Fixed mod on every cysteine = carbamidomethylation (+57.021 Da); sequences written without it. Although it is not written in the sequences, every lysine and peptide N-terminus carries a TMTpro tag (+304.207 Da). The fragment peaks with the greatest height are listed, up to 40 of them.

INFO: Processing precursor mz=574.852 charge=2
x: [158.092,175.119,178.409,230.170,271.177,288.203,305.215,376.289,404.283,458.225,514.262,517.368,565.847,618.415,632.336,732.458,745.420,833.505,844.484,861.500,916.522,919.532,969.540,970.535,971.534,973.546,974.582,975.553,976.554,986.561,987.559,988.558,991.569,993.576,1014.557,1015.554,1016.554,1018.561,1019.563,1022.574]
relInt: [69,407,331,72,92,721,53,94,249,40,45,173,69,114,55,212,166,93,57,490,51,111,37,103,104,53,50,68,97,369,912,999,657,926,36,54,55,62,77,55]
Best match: VLTNELR
Confidence: 99%
Cleavages seen: 6 of 6
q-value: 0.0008
Protein: Proteasome subunit alpha type-4 (PSMA4, P25789)
Protein positions: 85-91
Organism: Homo sapiens
Peptide ends: one end was not made by the enzyme
Residues whose order the peaks leave open: none
What each peak is: {"158.092": "y1-NH3", "175.119": "y1", "271.177": "y2-NH3", "288.203": "y2", "305.215": "intact tag", "376.289": "a1", "404.283": "b1", "458.225": "internal-LTNE", "514.262": "y4-NH3", "517.368": "b2", "565.847": "prec-H2O++", "618.415": "b3", "632.336": "y5", "732.458": "b4", "745.420": "y6", "833.505": "a5", "861.500": "b5", "974.582": "b6"}

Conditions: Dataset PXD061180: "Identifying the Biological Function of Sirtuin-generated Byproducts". The sample was sourced from Homo sapiens. Conditions of this sample: strain: HCT116; material: cell lysate; extract: soluble fraction after 48-58 °C heat gradient; multiplexed treatments: water control, O-acetyl-ADP-ribose, ADP-ribose, nicotinamide, NAD, AMP (1 mM each). Protease: trypsin. Spectra were acquired by HCD fragmentation; the instrument was Orbitrap Fusion Lumos.